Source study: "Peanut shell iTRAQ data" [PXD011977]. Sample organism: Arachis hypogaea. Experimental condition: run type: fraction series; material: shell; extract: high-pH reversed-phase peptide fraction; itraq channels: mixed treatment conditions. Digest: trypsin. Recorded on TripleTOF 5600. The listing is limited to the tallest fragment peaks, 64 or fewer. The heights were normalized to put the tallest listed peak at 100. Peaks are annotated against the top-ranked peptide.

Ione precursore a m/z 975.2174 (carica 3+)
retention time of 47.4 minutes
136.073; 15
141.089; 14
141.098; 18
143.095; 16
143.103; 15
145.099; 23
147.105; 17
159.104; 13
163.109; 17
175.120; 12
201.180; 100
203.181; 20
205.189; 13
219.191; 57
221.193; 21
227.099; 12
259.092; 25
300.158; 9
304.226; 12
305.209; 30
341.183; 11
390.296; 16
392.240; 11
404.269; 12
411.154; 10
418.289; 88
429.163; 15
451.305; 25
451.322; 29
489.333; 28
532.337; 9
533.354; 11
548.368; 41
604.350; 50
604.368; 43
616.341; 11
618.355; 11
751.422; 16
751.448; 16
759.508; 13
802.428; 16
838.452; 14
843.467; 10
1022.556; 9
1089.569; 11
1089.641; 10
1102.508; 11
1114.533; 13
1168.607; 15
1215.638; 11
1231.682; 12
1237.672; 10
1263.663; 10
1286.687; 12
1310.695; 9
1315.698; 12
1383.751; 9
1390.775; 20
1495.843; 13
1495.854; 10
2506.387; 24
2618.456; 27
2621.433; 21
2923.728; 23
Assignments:
305.209  whole tag
390.296  a1
418.289  b1
451.322  y1
489.333  b2
533.354  y2-NH3
604.368  b3
751.422  b4
838.452  b5
1022.556  b7-H2O
1168.607  b8
1315.698  b9
1495.854  y10
2506.387  y19
Candidates, best first: {"[+304.2054]-LADFSTTQFITTTFRPELVK[+304.2054]": 0.90}
Modifications: an iTRAQ 8-plex tag on the N-terminus and an iTRAQ 8-plex tag on K20
Molecular formula: C121[13C]14H215N31[15N]2O38
Theoretical neutral mass: 2922.6316 Da
Mass error: -0.4 ppm
Explained intensity: 27%
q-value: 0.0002
Source protein: SMC hinge domain-containing protein (Ahy_A07g031603, A0A445C4G7)
Taxon: Arachis hypogaea
Observed mass: 2922.630 Da
Residues whose order the peaks leave open: T6-Q8, T11-V19